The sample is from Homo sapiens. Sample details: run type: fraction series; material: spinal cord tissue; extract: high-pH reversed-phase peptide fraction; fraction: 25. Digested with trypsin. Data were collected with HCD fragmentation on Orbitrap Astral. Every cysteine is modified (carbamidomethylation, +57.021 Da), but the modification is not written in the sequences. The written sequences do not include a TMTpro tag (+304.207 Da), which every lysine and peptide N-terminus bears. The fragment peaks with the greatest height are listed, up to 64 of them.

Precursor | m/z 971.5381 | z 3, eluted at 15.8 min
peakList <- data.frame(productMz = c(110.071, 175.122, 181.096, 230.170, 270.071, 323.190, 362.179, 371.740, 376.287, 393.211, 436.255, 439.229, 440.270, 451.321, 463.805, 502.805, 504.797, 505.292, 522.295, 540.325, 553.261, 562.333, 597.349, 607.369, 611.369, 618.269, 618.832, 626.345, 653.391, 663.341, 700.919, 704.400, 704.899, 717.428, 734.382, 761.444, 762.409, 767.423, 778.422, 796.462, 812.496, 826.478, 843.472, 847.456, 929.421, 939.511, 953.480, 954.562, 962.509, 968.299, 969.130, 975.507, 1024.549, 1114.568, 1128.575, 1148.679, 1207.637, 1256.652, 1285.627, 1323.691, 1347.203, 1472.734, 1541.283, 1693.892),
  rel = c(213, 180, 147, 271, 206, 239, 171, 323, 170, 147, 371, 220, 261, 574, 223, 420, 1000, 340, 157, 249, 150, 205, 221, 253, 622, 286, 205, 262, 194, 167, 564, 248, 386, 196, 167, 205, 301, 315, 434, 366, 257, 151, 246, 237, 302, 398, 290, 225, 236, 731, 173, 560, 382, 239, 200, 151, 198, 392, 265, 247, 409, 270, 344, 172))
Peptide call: IIPNHELVGELAALYLESISPSSR
ID confidence: about even, 60%
Other candidates: none close
Neutral mass: 2911.592 Da
Interpreted peaks: 504.797 = b_6 2+, 975.507 = y_9, 626.345 = y_11 2+, 440.270 = b_5 2+, 110.071 = immonium H, 175.122 = y_1